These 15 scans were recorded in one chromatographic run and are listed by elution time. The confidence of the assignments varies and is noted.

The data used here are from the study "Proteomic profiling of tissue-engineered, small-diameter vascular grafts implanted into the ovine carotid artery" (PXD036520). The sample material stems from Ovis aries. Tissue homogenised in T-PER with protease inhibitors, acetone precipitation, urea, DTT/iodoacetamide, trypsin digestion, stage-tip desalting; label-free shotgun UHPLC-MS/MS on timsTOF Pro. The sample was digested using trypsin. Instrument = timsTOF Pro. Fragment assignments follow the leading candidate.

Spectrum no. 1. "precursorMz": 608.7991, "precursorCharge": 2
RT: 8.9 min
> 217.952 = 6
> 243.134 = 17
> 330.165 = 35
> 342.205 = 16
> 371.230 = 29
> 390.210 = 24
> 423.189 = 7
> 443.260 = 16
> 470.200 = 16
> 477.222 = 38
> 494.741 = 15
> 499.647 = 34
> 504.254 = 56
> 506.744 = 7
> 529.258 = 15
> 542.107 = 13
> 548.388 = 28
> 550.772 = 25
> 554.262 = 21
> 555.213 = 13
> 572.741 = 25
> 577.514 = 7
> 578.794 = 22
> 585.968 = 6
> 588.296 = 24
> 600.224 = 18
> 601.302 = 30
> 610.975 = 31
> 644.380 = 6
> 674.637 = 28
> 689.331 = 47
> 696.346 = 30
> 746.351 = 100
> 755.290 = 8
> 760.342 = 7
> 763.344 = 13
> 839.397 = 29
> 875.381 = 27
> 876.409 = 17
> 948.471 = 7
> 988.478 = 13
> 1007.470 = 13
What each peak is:
504.25	y5
689.33	y7 +GQ
746.35	y8 +G
875.38	y9 +E
988.48	y10 +L
494.74	y10²⁺
342.21	b3 +VEL
839.40	b9-H2O
Best hit: VELEGGQGSGQR
Certainty: fairly confident, 90%
Other possibilities: none
Chemical formula: C48H81N17O20; Precursor error: -0.6 ppm; Bond coverage: 5 of 11; Source protein: Integrin subunit alpha 7 (ITGA7, A0AC11B3C1); Neutral mass: 1215.584 Da

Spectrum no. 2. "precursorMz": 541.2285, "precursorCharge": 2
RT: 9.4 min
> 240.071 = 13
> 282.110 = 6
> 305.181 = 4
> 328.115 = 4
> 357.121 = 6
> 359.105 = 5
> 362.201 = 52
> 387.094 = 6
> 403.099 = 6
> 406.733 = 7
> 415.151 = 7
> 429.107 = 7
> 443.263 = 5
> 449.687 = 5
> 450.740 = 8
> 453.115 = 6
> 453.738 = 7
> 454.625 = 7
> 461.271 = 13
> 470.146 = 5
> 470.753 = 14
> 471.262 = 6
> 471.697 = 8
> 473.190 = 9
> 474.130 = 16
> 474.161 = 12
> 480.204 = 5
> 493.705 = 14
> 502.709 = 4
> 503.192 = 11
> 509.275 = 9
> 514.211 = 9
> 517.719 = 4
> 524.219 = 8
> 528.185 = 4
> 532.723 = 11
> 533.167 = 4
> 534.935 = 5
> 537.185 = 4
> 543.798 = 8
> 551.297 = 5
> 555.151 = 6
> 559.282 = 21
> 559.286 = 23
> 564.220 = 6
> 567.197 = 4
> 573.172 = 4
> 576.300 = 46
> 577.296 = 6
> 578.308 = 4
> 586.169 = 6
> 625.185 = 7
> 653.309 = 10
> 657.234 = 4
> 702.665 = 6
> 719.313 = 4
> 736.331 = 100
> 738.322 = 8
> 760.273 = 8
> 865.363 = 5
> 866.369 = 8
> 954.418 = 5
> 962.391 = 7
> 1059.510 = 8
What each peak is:
305.18	y3 +ASK
362.20	y4 +G
461.27	y5 +V
576.30	y6 +D
736.33	y7 +C(+57.02)
865.36	y8 +E
443.26	y5-H2O
559.28	y6-NH3
719.31	y7-NH3
328.12	b3-H2O
532.72	prec-NH3²⁺
Best hit: (+42.01)-SSEC(+57.02)DVGASK
Certainty: confident, 99%
Other possibilities: none
Chemical formula: C41H68N12O20S; Precursor error: +2.9 ppm; Bond coverage: 6 of 9; Neutral mass: 1080.442 Da

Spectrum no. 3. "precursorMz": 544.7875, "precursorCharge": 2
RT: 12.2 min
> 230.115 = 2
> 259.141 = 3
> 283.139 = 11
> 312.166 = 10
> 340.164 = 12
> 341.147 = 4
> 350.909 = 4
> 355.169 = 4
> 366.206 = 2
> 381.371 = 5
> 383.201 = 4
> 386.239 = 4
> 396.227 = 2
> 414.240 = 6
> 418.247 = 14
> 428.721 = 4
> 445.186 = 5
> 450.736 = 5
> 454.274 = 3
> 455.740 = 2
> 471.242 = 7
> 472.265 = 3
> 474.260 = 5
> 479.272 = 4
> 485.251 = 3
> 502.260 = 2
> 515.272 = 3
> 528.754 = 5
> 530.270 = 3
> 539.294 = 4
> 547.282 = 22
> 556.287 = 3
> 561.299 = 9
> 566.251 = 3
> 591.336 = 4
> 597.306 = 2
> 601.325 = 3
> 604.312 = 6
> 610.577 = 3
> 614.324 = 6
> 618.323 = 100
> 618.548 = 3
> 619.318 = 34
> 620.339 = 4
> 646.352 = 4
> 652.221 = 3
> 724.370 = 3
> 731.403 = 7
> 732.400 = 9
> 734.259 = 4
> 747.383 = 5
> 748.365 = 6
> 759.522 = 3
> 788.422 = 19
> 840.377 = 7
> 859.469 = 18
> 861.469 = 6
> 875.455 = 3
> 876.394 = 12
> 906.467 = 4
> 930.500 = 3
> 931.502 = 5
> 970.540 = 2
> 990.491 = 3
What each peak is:
418.25	y4
547.28	y5 +E
618.32	y6 +A
731.40	y7 +I
366.21	y7²⁺
788.42	y8 +G
859.47	y9 +A
930.50	y10 +A
230.12	b3 +TGA
485.25	y11-H2O²⁺
283.14	b4-H2O
340.16	b5-H2O
724.37	b9-H2O
Best hit: TGAAGIAEATAR
Certainty: confident, 99%
Other possibilities: none
Chemical formula: C44H77N15O17; Precursor error: -1.6 ppm; Bond coverage: 7 of 11; Neutral mass: 1087.560 Da

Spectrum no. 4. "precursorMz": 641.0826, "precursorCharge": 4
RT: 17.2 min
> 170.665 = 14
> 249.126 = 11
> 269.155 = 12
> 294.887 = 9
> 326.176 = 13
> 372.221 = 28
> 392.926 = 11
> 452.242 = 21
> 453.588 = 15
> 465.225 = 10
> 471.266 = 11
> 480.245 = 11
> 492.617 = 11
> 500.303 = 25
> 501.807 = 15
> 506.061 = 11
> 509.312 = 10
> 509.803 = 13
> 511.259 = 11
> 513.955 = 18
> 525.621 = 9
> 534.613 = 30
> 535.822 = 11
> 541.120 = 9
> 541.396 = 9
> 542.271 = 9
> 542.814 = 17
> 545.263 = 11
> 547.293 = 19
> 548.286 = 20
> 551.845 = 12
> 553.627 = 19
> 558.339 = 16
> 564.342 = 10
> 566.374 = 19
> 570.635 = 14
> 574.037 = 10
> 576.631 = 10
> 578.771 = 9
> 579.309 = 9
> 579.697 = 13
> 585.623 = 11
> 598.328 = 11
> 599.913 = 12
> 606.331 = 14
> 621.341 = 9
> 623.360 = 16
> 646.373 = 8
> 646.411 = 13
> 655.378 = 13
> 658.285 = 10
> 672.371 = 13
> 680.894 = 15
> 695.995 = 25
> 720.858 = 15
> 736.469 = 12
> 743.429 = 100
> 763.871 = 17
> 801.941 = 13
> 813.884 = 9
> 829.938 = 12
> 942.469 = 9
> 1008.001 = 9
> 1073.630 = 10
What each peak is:
646.37	y6
743.43	y7 +P
372.22	y7²⁺
452.24	y8²⁺ +C(+57.02)
545.26	y10²⁺ +EG
548.29	b6
558.34	b11²⁺
453.59	b13³⁺ +QD
534.61	b15³⁺ +NE
829.94	b16²⁺ +G
553.63	b16³⁺
1008.00	b19²⁺ +C(+57.02)PV
942.47	y9-H2O
Best hit: HGGKAPLKVQVQDNEGC(+57.02)PVEATVK
Certainty: fairly confident, 90%
Other possibilities: none
Chemical formula: C109H181N33O36S; Precursor error: -2.1 ppm; Bond coverage: 9 of 23; Neutral mass: 2560.301 Da

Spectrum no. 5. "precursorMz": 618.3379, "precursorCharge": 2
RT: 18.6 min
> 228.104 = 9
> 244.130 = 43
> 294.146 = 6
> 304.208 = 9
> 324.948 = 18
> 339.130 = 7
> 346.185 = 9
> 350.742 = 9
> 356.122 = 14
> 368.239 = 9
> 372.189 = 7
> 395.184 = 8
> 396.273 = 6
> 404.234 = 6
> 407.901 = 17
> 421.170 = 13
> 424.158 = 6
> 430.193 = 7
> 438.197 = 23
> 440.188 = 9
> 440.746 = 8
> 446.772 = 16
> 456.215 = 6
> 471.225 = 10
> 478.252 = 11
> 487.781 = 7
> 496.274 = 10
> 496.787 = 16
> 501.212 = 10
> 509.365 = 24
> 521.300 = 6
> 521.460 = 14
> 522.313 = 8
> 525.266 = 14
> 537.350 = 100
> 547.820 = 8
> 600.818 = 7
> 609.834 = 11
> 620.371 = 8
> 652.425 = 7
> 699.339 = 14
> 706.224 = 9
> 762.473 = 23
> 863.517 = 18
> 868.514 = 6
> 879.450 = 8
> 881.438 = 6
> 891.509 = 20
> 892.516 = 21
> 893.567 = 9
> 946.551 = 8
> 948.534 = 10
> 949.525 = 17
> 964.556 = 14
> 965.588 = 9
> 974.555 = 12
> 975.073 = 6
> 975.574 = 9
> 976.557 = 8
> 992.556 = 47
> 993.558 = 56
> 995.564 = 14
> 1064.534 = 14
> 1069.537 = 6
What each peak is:
244.13	y2 +PQ
699.34	y6
537.35	b5
762.47	b7 +PQ
891.51	b8 +E
992.56	b9 +T
496.79	b9²⁺
456.22	y4-H2O
974.56	b9-H2O
487.78	b9-H2O²⁺
863.52	a8
964.56	a9
609.83	prec-NH3²⁺
892.52	b8+i
993.56	b9+i
Best hit: LRGPLPQETPQ
Certainty: fairly confident, 90%
Other possibilities: none
Chemical formula: C54H90N16O17; Precursor error: -4.6 ppm; Bond coverage: 4 of 10; Source protein: Myosin heavy chain 11 (MYH11, A0AC11CEV4); Neutral mass: 1234.661 Da

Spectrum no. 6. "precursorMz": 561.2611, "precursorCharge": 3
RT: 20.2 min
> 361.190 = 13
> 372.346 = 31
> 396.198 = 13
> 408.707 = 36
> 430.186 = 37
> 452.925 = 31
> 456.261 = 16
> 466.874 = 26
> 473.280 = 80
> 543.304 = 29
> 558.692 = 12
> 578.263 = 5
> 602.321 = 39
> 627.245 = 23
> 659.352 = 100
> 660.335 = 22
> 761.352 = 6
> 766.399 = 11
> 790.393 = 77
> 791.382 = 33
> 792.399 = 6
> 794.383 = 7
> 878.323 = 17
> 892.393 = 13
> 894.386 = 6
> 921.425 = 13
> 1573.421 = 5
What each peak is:
473.28	y4
602.32	y5 +E
659.35	y6 +G
790.39	y7 +M
921.43	y8 +M
761.35	b7
892.39	b8 +M
456.26	y4-NH3
Best hit: SLKEGDMMMGEQVAR
Certainty: fairly confident, 90%
Other possibilities: none
Chemical formula: C67H116N20O24S3; Precursor error: -1.1 ppm; Bond coverage: 5 of 14; Neutral mass: 1680.761 Da

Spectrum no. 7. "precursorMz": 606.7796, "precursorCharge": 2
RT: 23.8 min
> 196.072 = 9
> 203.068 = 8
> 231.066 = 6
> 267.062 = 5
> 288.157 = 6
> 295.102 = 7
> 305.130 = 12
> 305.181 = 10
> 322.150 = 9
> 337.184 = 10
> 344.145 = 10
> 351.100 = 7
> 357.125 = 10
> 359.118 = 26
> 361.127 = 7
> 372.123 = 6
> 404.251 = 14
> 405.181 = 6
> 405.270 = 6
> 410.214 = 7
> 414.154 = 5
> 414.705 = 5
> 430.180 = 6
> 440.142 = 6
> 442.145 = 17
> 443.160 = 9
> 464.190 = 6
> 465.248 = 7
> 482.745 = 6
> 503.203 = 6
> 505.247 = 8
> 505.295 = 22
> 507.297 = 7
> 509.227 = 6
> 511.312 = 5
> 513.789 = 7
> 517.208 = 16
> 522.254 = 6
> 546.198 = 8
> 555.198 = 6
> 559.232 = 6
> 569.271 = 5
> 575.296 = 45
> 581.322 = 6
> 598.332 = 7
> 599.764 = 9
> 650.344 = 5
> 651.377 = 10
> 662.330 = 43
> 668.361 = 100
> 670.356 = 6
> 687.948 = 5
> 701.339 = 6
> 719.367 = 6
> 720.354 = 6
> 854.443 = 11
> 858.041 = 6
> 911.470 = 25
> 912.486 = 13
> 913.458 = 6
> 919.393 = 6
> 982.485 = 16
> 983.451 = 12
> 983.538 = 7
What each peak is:
305.18	y3 +SAK
404.25	y4 +V
505.30	y5 +T
668.36	y6 +Y
854.44	y7 +W
911.47	y8 +G
982.49	y9 +A
231.07	b2 +DD
359.12	b4 +AG
288.16	y3-NH3
650.34	y6-H2O
482.75	y9-H2O²⁺
203.07	a2
Best hit: DDAGWYTVSAK
Certainty: confident, 99%
Other possibilities: none
Chemical formula: C54H77N13O19; Precursor error: -1.0 ppm; Bond coverage: 7 of 10; Neutral mass: 1211.545 Da

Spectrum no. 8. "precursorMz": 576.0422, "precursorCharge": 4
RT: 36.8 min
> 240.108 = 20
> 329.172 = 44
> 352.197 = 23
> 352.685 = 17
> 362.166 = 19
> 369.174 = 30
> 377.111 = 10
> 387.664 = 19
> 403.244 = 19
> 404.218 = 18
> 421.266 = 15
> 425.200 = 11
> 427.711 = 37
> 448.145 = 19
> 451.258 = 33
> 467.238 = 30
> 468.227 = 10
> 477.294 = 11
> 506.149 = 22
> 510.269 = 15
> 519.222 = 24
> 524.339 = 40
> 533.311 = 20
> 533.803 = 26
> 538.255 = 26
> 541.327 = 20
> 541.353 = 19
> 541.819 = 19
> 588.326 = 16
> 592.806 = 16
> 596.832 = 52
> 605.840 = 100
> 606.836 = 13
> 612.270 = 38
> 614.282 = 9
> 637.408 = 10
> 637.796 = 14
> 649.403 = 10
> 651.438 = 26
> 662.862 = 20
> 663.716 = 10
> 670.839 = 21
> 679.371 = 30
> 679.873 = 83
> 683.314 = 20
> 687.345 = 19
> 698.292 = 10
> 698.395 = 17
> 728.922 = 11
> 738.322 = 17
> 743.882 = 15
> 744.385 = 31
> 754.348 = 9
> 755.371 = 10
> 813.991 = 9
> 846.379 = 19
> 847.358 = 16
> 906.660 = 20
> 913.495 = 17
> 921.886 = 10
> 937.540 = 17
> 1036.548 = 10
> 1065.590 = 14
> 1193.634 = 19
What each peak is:
541.35	y4
477.29	y8²⁺
605.84	y10²⁺ +EQ
679.37	y11²⁺ +F
352.20	b3 +TLH
538.26	b5 +DA
524.34	y4-NH3
637.41	y5-NH3
1193.63	y10-NH3
596.83	y10-H2O²⁺
510.27	a5
519.22	internal-FEQN
Best hit: TLHDAFC(+57.02)VFEQNQGLPLRR
Certainty: fairly confident, 90%
Other possibilities: none
Chemical formula: C101H157N31O29S; Precursor error: -3.8 ppm; Bond coverage: 6 of 18; Neutral mass: 2300.140 Da

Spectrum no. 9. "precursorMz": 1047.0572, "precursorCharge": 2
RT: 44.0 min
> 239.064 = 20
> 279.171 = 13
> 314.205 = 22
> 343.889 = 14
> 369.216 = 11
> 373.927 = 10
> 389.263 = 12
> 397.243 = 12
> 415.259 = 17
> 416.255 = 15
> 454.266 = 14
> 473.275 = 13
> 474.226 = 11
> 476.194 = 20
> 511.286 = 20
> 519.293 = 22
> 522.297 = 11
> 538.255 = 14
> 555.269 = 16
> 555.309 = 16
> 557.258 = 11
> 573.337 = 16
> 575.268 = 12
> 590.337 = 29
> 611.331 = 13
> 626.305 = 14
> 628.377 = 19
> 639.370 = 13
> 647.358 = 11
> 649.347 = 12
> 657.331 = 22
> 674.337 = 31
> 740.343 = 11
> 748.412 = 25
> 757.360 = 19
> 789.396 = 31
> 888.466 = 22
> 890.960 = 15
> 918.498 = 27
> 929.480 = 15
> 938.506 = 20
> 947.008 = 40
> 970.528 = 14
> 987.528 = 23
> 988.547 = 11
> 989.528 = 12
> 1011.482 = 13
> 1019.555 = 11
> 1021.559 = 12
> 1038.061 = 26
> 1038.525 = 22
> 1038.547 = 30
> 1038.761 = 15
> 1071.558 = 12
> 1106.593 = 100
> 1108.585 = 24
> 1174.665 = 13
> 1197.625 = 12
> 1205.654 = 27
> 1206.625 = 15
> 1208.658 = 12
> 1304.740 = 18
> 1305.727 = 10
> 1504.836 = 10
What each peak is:
519.29	y5
590.34	y6 +A
647.36	y7 +G
748.41	y8 +T
918.50	y10 +GL
1019.56	y11 +T
1106.59	y12 +S
1205.65	y13 +V
1304.74	y14 +V
947.01	y20²⁺
314.21	b3 +TVL
415.26	b4 +T
789.40	b8
888.47	b9 +V
987.53	b10 +V
938.51	y20-NH3²⁺
397.24	b4-H2O
454.27	b5-H2O
555.31	b6-H2O
1038.06	prec-H2O²⁺
1038.55	prec-NH3²⁺
Best hit: TVLTGTTDVVSTGLTGAMGIAK
Certainty: confident, 99%
Other possibilities: none
Chemical formula: C89H157N23O32S; Precursor error: -4.2 ppm; Bond coverage: 12 of 21; Neutral mass: 2092.100 Da

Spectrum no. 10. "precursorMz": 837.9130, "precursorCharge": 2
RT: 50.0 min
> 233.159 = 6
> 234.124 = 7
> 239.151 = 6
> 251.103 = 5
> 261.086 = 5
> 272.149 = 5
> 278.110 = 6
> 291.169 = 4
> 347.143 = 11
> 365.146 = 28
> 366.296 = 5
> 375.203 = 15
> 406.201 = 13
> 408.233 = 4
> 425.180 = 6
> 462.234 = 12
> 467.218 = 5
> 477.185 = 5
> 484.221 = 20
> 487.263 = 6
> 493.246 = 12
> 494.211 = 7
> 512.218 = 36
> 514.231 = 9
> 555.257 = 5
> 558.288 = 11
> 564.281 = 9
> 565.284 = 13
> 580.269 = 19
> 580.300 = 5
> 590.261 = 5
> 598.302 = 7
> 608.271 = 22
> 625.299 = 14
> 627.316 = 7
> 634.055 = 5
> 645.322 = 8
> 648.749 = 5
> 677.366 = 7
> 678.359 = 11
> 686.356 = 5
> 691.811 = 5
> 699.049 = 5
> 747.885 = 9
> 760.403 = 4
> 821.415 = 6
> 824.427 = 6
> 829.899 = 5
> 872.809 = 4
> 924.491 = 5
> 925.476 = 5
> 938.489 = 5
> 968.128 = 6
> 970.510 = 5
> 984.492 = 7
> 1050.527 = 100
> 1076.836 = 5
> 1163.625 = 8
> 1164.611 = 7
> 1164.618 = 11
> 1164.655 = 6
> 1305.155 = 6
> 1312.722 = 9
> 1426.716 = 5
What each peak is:
493.25	y4
564.28	y5 +A
677.37	y6 +L
824.43	y7 +F
1050.53	y9 +PE
1163.63	y10 +L
251.10	b2 +SY
365.15	b3 +N
512.22	b4 +F
625.30	b5 +L
494.21	b4-H2O
608.27	b5-NH3
484.22	a4
375.20	internal-NFL
425.18	internal-YNF
645.32	internal-PEFLAS
Best hit: SYNFLPEFLASMQK
Certainty: confident, 99%
Other possibilities: none
Chemical formula: C78H115N17O22S; Precursor error: -0.5 ppm; Bond coverage: 8 of 13; Neutral mass: 1673.811 Da

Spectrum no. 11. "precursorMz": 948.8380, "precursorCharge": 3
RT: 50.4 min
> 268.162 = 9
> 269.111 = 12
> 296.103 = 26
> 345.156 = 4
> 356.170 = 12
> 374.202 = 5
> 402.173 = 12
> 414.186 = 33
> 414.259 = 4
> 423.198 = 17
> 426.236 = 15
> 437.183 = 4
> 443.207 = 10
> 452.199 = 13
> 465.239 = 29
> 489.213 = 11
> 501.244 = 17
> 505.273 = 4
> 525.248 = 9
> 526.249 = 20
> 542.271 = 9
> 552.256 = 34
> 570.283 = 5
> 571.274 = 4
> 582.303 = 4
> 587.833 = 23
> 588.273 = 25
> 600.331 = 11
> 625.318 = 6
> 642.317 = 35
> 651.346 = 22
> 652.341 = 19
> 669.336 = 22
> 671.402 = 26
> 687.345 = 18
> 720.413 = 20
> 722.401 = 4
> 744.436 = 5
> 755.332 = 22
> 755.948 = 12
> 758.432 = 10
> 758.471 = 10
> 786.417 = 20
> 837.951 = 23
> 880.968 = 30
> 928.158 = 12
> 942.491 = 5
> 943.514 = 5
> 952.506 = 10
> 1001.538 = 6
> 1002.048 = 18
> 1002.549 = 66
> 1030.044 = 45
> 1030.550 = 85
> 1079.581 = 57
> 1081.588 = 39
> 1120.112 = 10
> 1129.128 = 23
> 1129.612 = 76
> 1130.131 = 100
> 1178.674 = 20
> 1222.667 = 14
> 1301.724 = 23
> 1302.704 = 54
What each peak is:
587.83	y10²⁺
880.97	y16²⁺
1001.54	y19²⁺ +VAA
1030.04	y20²⁺ +G
1079.58	y21²⁺ +V
1129.13	y22²⁺ +V
1178.67	y23²⁺ +V
402.17	b4
489.21	b5 +S
588.27	b6 +V
687.35	b7 +V
786.42	b8 +V
942.49	b10 +GV
1120.11	y22-H2O²⁺
669.34	b7-H2O
345.16	internal-WGT
1030.55	y20²⁺+i
Best hit: GWGTSVVVGVAASGEEIATRPFQLVTGR
Certainty: fairly confident, 90%
Other possibilities: none
Chemical formula: C126H202N36O39; Precursor error: -0.3 ppm; Bond coverage: 9 of 27; Neutral mass: 2843.492 Da

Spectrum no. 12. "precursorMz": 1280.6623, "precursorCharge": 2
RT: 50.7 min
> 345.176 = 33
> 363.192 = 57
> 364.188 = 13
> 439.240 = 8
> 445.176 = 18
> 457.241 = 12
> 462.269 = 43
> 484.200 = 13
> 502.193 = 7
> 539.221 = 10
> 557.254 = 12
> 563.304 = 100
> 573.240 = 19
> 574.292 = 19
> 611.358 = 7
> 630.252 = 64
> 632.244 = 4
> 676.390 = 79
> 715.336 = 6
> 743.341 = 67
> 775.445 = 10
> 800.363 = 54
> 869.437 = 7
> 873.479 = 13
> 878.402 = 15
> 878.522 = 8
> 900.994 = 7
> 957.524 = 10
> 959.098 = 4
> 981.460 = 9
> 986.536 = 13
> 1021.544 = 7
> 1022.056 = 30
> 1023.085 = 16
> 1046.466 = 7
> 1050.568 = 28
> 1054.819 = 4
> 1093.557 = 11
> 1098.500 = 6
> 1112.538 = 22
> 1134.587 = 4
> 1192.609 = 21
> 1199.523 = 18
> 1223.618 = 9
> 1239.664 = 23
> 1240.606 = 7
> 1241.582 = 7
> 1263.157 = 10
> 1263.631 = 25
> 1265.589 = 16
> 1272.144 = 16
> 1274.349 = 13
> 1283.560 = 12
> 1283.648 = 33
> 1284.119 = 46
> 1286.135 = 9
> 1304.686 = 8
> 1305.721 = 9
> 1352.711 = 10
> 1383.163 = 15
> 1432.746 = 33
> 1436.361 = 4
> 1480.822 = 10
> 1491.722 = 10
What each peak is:
363.19	y3 +DTK
563.30	y5 +TV
676.39	y6 +I
775.45	y7 +V
1134.59	y10 +EET
1304.69	y12 +IG
1432.75	y13 +Q
900.99	y17²⁺
957.52	y18²⁺ +I
1021.54	y20²⁺ +AG
345.18	y3-H2O
1352.71	b14-NH3
1272.14	prec-NH3²⁺
Best hit: C(+57.02)TVTGAGIGPTIQIGEETVITVDTK
Certainty: fairly confident, 90%
Other possibilities: none
Chemical formula: C109H186N28O40S; Precursor error: -0.1 ppm; Bond coverage: 10 of 24; Source protein: Calponin-homology (CH) domain-containing protein (JEQ12_020190, A0A6P7DLX7); Neutral mass: 2559.310 Da

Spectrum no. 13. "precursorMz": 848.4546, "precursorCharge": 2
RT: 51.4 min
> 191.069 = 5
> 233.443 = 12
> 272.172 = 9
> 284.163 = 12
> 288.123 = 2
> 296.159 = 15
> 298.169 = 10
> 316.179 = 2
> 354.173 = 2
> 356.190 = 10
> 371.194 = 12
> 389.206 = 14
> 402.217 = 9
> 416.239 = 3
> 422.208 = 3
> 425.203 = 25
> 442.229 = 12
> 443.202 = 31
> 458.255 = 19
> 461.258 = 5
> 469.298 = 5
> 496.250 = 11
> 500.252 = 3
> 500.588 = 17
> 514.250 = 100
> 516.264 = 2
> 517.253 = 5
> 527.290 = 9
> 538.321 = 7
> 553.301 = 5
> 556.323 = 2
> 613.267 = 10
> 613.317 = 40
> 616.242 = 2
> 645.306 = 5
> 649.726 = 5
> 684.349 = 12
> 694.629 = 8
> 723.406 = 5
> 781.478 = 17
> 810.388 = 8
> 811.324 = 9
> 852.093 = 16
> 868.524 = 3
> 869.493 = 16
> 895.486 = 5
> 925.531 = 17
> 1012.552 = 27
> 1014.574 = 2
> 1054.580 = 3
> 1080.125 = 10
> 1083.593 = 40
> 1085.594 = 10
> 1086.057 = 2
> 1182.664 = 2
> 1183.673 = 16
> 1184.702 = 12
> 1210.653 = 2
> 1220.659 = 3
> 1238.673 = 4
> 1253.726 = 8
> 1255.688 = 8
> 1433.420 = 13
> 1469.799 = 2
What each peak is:
272.17	y2 +PR
458.26	y3 +W
781.48	y6 +PLL
925.53	y8 +GS
1012.55	y9 +S
1083.59	y10 +A
1182.66	y11 +V
1469.80	y14 +SEA
514.25	b5
613.32	b6 +V
684.35	b7 +A
1238.67	b13
296.16	b3-H2O
425.20	b4-H2O
496.25	b5-H2O
810.39	b9-H2O
1220.66	b13-H2O
371.19	internal-EAVA
Best hit: (+42.01)-ALSEAVASGSPLLWPR
Certainty: confident, 99%
Other possibilities: none
Chemical formula: C77H122N20O23; Precursor error: -2.7 ppm; Bond coverage: 8 of 15; Source protein: Isoamyl acetate hydrolyzing esterase 1 (putative) (IAH1, A0AC11B9Q6); Neutral mass: 1694.895 Da

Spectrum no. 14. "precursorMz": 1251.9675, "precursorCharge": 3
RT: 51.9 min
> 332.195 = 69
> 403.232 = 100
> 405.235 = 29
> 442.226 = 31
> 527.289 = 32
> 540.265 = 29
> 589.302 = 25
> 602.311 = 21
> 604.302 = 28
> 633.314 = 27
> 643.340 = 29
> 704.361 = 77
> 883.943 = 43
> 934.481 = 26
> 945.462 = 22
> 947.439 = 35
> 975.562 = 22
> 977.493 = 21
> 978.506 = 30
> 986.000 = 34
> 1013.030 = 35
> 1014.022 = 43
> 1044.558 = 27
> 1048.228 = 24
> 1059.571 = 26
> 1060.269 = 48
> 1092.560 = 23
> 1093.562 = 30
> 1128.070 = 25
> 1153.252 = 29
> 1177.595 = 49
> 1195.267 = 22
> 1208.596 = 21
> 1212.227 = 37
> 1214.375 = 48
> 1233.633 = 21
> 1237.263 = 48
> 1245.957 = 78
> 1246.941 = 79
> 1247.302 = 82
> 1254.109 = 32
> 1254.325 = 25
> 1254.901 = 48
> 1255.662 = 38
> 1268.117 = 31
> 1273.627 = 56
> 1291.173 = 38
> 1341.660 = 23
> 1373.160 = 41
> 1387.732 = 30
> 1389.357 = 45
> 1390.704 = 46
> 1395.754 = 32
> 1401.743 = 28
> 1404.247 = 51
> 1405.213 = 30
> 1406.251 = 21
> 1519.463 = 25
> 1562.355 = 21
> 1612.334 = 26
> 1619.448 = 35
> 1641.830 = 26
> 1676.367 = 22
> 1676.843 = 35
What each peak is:
332.20	y3 +GQK
403.23	y4 +A
633.31	y6 +TE
704.36	y7 +A
947.44	y9 +DQ
1273.63	y12 +QVV
1044.56	y21²⁺
1208.60	y24²⁺ +QEA
1195.27	y35³⁺
527.29	b5
977.49	b19²⁺
1013.03	b20²⁺ +A
1404.25	b28²⁺
1676.37	b33²⁺
986.00	y20-H2O²⁺
1245.96	prec-H2O³⁺
Best hit: GLQDLKQQVEGAAQEAVTSAGTAVQQVVDQATEAGQK
Certainty: fairly confident, 90%
Other possibilities: none
Chemical formula: C156H261N47O60; Precursor error: -0.3 ppm; Bond coverage: 12 of 36; Source protein: Adipogenesis regulatory factor (JEQ12_013041, A0A835ZRK7); Neutral mass: 3752.881 Da

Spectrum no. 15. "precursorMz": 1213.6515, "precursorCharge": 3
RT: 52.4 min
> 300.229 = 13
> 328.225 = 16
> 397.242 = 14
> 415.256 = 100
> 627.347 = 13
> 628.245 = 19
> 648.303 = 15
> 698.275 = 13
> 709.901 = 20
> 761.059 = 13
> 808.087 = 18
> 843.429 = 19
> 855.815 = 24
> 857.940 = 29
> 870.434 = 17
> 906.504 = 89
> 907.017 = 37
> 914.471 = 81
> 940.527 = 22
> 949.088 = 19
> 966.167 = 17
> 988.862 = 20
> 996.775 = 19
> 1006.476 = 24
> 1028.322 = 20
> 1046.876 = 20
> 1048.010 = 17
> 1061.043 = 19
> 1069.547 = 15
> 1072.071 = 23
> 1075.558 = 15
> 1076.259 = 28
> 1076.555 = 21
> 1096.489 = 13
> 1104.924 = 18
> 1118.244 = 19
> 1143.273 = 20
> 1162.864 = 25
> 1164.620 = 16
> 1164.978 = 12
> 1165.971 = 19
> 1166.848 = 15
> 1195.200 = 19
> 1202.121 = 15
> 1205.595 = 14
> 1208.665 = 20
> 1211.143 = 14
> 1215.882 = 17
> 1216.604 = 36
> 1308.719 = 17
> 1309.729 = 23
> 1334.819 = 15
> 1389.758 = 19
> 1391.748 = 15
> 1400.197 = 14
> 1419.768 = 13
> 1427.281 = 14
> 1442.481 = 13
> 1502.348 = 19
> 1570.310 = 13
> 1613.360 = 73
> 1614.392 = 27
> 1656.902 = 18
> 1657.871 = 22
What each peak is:
906.50	y16²⁺
1389.76	y26²⁺
328.23	b3 +LTI
415.26	b4 +S
627.35	b6 +PD
857.94	b17²⁺
914.47	b18²⁺ +I
1211.14	b24²⁺
940.53	y8-H2O
397.24	b4-H2O
843.43	b8-H2O
1006.48	b9-H2O
1202.12	b24-H2O²⁺
300.23	a3
Best hit: LTISPDYAYGATGHPGIIPPNATLIFDVELLKLE
Certainty: tentative, 60%
Other possibilities: none
Neutral mass: 3637.933 Da